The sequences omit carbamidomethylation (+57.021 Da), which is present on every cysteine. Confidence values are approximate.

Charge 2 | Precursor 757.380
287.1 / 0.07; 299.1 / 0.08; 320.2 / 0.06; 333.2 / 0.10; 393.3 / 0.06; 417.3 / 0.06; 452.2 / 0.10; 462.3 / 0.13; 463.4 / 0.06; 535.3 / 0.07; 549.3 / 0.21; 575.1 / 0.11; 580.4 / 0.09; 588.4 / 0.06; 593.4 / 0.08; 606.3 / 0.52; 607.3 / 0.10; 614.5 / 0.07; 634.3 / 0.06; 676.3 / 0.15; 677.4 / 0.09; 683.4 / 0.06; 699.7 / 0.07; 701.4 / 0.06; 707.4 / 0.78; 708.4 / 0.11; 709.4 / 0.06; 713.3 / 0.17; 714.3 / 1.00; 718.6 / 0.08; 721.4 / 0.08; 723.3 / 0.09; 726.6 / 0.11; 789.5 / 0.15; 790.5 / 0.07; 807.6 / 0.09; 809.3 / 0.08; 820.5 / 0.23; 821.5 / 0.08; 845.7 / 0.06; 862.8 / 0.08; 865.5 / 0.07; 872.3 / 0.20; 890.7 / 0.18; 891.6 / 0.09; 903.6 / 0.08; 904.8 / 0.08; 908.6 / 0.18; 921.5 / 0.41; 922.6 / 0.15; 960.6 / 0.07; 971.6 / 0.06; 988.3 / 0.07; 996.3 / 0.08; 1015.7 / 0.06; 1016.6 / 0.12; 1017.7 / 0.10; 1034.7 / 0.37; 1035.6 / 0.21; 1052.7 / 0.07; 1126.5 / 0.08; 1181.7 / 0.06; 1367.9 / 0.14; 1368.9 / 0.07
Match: AASSYLTLTGSEWK (confident)
Modified residues: none; Chemical formula: C68H104N16O23; Calculated mass: 1512.7460 Da; Order not fixed by the main ion series: A1-Y5
Assigned peaks: 333.2 [y2], 549.3 [y4], 606.3 [y5], 707.4 [y6], 820.5 [y7], 921.5 [y8], 1034.7 [y9], 593.4 [b6], 807.6 [b8], 908.6 [b9], 1052.7 [b11], 1181.7 [b12], 1367.9 [b13], 588.4 [y5-H2O], 903.6 [y8-H2O], 1016.6 [y9-H2O], 299.1 [b4-H2O], 676.3 [b7-H2O], 789.5 [b8-H2O], 890.7 [b9-H2O], 452.2 [a5], 462.3 [y3 or b5-H2O], 607.3 [y5 isotope], 677.4 [b7-H2O isotope], 708.4 [y6 isotope], 790.5 [b8-H2O isotope], 821.5 [y7 isotope], 891.6 [b9-H2O isotope], 922.6 [y8 isotope], 1017.7 [y9-H2O isotope], 1035.6 [y9 isotope], 1368.9 [b13 isotope]

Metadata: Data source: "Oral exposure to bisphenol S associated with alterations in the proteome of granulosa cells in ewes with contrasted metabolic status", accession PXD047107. Sample origin: Ovis aries. Sample details: strain: Ile-de-France; material: granulosa cells from preovulatory follicles; fraction: gel band 4. Protease for the digest: trypsin. Spectra were acquired on LTQ Orbitrap Velos. Expect fragment mass errors of up to 0.5 m/z.